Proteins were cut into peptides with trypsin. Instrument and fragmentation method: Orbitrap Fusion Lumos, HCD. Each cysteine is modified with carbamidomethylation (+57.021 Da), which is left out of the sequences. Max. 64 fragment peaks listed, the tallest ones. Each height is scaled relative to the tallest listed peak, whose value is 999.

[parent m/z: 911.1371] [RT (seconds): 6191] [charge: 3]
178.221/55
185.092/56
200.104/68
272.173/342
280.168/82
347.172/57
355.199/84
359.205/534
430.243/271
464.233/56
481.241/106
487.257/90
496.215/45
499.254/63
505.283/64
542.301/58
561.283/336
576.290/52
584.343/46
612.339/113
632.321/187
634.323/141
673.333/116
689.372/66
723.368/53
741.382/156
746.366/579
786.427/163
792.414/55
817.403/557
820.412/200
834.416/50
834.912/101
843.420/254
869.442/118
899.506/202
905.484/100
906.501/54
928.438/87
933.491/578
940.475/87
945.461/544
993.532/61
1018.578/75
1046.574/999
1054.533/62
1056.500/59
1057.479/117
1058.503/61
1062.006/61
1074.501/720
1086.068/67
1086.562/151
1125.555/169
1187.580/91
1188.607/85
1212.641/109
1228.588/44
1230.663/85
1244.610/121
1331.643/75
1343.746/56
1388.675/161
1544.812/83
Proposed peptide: FPFIEWIIPSLGSGLEQANAMASPR
Confidence: 99%
PTMs: none
Molecular formula: C126H191N31O35S
Calculated mass: 2730.3840 Da
Cleavages seen: 19 of 24
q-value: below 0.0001
Observed mass: 2730.389 Da
Stretches of unproven order: F1-I4, P9-S10, P24-R25
Fragment matches: 1046.57 -> b8 | 1074.50 -> y10 | 746.37 -> y7 | 933.49 -> b7 | 817.40 -> y8 | 945.46 -> y9 | 359.21 -> y3 | 272.17 -> y2 | 561.28 -> y5 | 430.24 -> y4 | 843.42 -> y17^2 | 820.41 -> b6 | 632.32 -> y6 | 786.43 -> int. PFIEWI | 1388.68 -> y14 | 634.32 -> b5 | 1244.61 -> y12 | 1057.48 -> y10-17 | 673.33 -> int. PFIEW | 1212.64 -> b10-18 | 834.91 -> y17-17^2 | 1187.58 -> y11 | 487.26 -> int. PFIE | 928.44 -> y9-17 | 1230.66 -> b10 | 355.20 -> int. PSLG | 1544.81 -> b14 | 1018.58 -> a8 | 1331.64 -> y13 | 200.10 -> int. QA | 505.28 -> b4 | 499.25 -> int. PSLGSG | 1056.50 -> y10-18 | 542.30 -> int. IEWI | 1343.75 -> b11 | 185.09 -> int. PS | 464.23 -> y9-18^2 | 792.41 -> a6 | 834.42 -> y17-18^2